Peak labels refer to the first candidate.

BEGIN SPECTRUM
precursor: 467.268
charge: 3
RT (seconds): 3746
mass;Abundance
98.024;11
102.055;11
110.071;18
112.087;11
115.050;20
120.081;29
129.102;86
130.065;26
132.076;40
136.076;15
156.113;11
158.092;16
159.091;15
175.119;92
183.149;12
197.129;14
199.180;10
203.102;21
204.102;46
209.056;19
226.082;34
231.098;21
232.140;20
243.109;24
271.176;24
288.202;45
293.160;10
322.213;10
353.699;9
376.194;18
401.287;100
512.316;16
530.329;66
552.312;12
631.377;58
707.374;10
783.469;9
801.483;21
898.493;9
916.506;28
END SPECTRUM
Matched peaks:
* 175.12 = y1 +R
* 288.20 = y2 +L
* 401.29 = y3 +I
* 530.33 = y4 +E
* 631.38 = y5 +T
* 801.48 = y7 +GL
* 916.51 = y8 +D
* 243.11 = b2 +NQ
* 158.09 = y1-NH3
* 271.18 = y2-NH3
* 512.32 = y4-H2O
* 783.47 = y7-H2O
* 898.49 = y8-H2O
* 226.08 = b2-NH3
* 203.10 = int TE-CO
* 231.10 = int TE
* 102.06 = imm. E
* 112.09 = imm. R-NH3
Proposed peptide: NQLKDGLTEILR (prob. 0.50) or NQIKDGITEILR (prob. 0.50)
The I/L forms fit the peaks equally well.
Measured neutral mass: 1398.782 Da

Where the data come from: Sample origin: Priestia megaterium NBRC 15308 = ATCC 14581. Conditions of this sample: strain: NBRC 15308 (ATCC 14581). Proteolytic enzyme: trypsin. What were the spectra measured on? Q Exactive.